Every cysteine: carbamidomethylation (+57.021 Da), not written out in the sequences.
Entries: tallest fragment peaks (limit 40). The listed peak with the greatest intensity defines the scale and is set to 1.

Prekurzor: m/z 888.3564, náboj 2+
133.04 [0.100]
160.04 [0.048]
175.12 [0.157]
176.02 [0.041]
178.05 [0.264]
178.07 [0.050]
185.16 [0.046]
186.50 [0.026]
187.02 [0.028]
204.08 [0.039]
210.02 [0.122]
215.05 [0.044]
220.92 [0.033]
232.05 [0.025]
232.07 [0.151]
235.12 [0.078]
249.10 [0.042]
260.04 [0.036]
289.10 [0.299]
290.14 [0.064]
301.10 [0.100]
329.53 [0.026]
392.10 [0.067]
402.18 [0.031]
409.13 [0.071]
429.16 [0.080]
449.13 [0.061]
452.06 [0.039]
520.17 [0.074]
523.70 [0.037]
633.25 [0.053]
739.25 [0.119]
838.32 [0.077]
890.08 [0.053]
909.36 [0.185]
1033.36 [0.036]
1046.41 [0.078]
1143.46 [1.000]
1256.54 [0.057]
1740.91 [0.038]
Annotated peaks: imm. C(cam) at 133.04 | y1 at 175.12 | a2 at 204.08 | b2 at 232.07 | int PH at 235.12 | int CQ at 289.10 | y2 at 290.14 | b3 at 392.10 | int CQL at 402.18 | int CCQ at 449.13 | b4 at 520.17 | y8++ at 523.70 | b5 at 633.25 | y5 at 739.25 | y6 at 838.32 | y7 at 909.36 | y8 at 1046.41 | y9 at 1143.46 | y10 at 1256.54
Proposed peptide: ACCQLPHAVCCEDR
How sure: very high
Not ruled out: -
Elemental formula: C68H110N24O24S4
Calculated monoisotopic mass: 1774.7008 Da
Protein: Progranulin (Grn, P28798)
Protein positions: 463-476
Observed mass: 1774.698 Da
Cleavage: one end was not made by the enzyme
Order not shown by the fragments: A1-C2, C10-E12

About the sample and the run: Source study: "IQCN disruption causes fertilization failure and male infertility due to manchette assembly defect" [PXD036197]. Material from Mus musculus was analysed. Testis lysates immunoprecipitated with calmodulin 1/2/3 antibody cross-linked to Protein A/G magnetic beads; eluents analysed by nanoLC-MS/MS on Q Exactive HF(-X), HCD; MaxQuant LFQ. Conditions of this sample: strain: C57BL/6J; material: testis; time: 8 weeks of age; extract: calmodulin immunoprecipitation eluate. The protease used was trypsin. Tandem mass spectra were obtained on Q Exactive HF. Peaks come from MaxQuant's processed lists, in which most multiply charged fragments are given as 1+.